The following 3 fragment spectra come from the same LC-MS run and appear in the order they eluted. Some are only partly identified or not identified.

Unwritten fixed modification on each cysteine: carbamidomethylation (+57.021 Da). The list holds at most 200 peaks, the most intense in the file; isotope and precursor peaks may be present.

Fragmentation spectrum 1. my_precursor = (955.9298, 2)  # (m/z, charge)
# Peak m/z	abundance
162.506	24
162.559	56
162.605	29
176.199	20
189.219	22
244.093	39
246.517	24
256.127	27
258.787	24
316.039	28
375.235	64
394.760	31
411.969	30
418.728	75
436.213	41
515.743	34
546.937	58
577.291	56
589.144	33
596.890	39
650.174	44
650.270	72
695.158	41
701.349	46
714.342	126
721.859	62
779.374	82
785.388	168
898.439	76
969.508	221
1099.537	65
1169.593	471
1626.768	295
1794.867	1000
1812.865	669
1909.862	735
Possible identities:
1. VSS[Phospho]DSSVAEALAHSDSLR, probable
2. VS[Phospho]SDSSVAEALAHSDSLR, outside chance
Positional isomers that this scan does not fully resolve.
PTMs: phosphorylation on S3
Calculated monoisotopic mass: 1909.8419 Da
Observed mass: 1909.845 Da
Marked peaks, assuming the first: 256.127 -> b3-H3PO4, 375.235 -> y3, 577.291 -> y5, 714.342 -> y6, 721.859 -> y14(2+), 779.374 -> y15(2+), 785.388 -> y7, 969.508 -> y9, 1099.537 -> b12-H3PO4, 1169.593 -> y11, 1626.768 -> y16-H3PO4

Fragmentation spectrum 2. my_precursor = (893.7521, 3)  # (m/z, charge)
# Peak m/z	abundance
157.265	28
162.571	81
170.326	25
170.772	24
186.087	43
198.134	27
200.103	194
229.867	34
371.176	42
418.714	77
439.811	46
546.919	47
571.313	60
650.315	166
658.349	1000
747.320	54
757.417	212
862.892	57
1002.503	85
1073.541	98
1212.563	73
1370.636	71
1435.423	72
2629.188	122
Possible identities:
1. AQVDGSIGRS[Phospho]PTDEIANMVPAANASK, uncertain
2. AQVDGS[Phospho]IGRSPTDEIANMVPAANASK, outside chance
3. AQVDGSIGRSPT[Phospho]DEIANMVPAANASK, outside chance
Positional isomers that this scan does not fully resolve.
Observed mass: 2678.234 Da
Marked peaks, assuming the first: 186.087 -> int AN, 200.103 -> b2, 658.349 -> y7, 747.320 -> b14(2+), 757.417 -> y8, 1002.503 -> y10, 1073.541 -> y11

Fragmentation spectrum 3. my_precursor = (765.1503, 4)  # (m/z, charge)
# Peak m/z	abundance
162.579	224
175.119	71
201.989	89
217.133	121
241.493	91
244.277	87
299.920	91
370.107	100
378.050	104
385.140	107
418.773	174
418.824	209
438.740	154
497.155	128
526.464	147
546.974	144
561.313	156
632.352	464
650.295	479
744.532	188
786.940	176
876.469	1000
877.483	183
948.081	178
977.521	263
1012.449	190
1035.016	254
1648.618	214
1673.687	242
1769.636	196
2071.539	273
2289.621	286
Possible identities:
1. KVGAFVNKPTTQVTTTS[Phospho]LDLPFAAFAPR, uncertain
2. KVGAFVNKPTTQVTTT[Phospho]SLDLPFAAFAPR, outside chance
Positional isomers that this scan does not fully resolve.
Observed mass: 3056.572 Da
Marked peaks, assuming the first: 175.119 -> y1, 438.740 -> y8(2+), 561.313 -> y5, 632.352 -> y6, 786.940 -> b15(2+), 876.469 -> y8, 1035.016 -> b19(2+)

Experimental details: Derived from Carassius carassius. Conditions of this sample: material: brain; extract: phosphopeptides (TiO2 enrichment). Proteins were digested with trypsin. Acquisition was done on Q Exactive.